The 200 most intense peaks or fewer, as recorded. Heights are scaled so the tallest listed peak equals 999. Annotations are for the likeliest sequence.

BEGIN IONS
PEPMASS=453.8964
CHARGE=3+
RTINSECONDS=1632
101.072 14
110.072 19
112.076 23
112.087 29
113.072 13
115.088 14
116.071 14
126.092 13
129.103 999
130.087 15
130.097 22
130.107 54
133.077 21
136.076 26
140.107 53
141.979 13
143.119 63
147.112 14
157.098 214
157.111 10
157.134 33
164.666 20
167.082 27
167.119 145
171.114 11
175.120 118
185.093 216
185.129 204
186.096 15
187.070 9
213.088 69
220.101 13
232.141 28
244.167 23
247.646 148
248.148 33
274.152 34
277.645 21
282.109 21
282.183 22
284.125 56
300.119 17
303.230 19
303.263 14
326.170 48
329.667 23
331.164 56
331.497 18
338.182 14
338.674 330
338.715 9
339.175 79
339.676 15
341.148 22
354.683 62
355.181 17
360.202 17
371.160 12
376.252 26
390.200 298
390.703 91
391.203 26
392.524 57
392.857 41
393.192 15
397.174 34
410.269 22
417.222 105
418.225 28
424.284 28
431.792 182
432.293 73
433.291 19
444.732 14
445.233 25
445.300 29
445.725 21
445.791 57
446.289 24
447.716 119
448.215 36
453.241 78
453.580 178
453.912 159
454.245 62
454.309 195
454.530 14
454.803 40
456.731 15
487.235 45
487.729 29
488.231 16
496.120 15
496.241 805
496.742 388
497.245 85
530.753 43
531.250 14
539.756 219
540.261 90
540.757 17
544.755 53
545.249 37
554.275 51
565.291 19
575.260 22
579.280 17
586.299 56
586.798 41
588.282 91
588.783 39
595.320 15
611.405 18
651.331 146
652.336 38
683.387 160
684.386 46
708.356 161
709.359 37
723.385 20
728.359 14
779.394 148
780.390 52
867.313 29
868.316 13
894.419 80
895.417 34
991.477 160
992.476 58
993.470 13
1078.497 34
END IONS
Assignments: 175.120: y1 +R | 232.141: y2 +G | 360.202: y3 +Q | 417.222: y4 +G | 554.275: y5 +H | 277.645: y5 2+ | 651.331: y6 +P | 326.170: y6 2+ | 708.356: y7 +G | 354.683: y7 2+ | 779.394: y8 +A | 390.200: y8 2+ | 894.419: y9 +D | 447.716: y9 2+ | 991.477: y10 +P | 496.241: y10 2+ | 331.164: y10 3+ | 1078.497: y11 +S | 539.756: y11 2+ | 588.282: y12 2+ +P | 392.524: y12 3+ | 282.183: b2 +K[+56.0262]P | 487.235: y10-H2O 2+ | 487.729: y10-NH3 2+ | 530.753: y11-H2O 2+ | 579.280: y12-H2O 2+ | 157.134: a1 | 157.098: int PS-CO | 167.082: int PS-H2O | 185.093: int PS | 187.070: int DA | 213.088: int PD | 282.109: int SPD-H2O | 284.125: int PDA | 300.119: int SPD | 341.148: int PDAG | 371.160: int SPDA | 397.174: int PSPD | 575.260: int PDAGPH | 101.072: imm Q | 110.072: imm H | 112.087: imm R-NH3 | 186.096: int PS iso1 | 331.497: y10 3+ iso1 | 355.181: y7 2+ iso1 | 390.703: y8 2+ iso1 | 391.203: y8 2+ iso2 | 392.857: y12 3+ iso1 | 393.192: y12 3+ iso2 | 418.225: y4 iso1 | 448.215: y9 2+ iso1 | 488.231: y10-NH3 2+ iso1 | 496.742: y10 2+ iso1 | 497.245: y10 2+ iso2 | 531.250: y11-H2O 2+ iso1 | 540.261: y11 2+ iso1 | 588.783: y12 2+ iso1 | 652.336: y6 iso1 | 709.359: y7 iso1 | 895.417: y9 iso1 | 992.476: y10 iso1
Proposed peptides: {"K[+56.0262]PSPDAGPHGQGR": "fairly confident"}
Calculated monoisotopic mass: 1358.6691 Da | Error: -1.3 ppm | Matched intensity: 53% | Bonds covered: 12 of 12 | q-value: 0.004 | Specificity: one end was not made by the enzyme

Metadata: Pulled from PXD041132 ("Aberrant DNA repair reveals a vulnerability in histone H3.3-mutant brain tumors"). In terms of species, the sample is from Homo sapiens. Conditions of this sample: strain: U2OS; material: cells (histone gel bands from total extract). The digesting enzyme was trypsin. The spectra come from Q Exactive HF, and fragmentation was by HCD.